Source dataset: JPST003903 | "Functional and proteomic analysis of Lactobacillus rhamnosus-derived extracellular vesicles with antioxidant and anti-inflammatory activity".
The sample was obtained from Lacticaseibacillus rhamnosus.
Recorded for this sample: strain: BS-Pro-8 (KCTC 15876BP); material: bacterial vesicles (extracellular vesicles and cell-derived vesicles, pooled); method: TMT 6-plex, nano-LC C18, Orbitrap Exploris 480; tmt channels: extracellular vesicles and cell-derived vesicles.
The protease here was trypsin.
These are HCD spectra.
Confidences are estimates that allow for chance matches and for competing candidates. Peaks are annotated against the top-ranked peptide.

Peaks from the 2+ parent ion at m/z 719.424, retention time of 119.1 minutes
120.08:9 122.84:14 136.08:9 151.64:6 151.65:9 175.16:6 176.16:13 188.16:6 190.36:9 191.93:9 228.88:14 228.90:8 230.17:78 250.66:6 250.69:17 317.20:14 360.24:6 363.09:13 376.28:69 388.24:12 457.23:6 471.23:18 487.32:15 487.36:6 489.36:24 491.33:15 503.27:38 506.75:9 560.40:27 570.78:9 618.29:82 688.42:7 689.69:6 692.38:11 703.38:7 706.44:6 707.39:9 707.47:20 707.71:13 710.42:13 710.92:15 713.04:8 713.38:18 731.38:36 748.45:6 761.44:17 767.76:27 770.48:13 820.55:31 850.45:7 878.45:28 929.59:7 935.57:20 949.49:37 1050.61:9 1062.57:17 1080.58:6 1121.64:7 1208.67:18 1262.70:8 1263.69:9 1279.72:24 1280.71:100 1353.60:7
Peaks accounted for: y1 +K[+229.1629] (376.28), y2 +I (489.36), y3 +A (560.40), y4 +F (707.47), y5 +L (820.55), y6 +D (935.57), y7 +D (1050.61), y8 +A (1121.64), b1 +[+229.1629]-S (317.20), b2 +A (388.24), b3 +D (503.27), b4 +D (618.29), b5 +L (731.38), b6 +F (878.45), b7 +A (949.49), b8 +I (1062.57), a2 (360.24), a5 (703.38), a6 (850.45), prec-H2O 2+ (710.42), imm. F (120.08), intact tag (230.17), prec-H2O 2+ 13C (710.92)
Possible peptides:
1) [+229.1629]-SADDLFAIK[+229.1629], probability 99%
Chemical formula: C60[13C]8H110N12[15N]2O19
Theoretical neutral mass: 1436.8281 Da
Bond coverage: 8 of 8
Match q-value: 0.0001
Order not shown by the fragments: none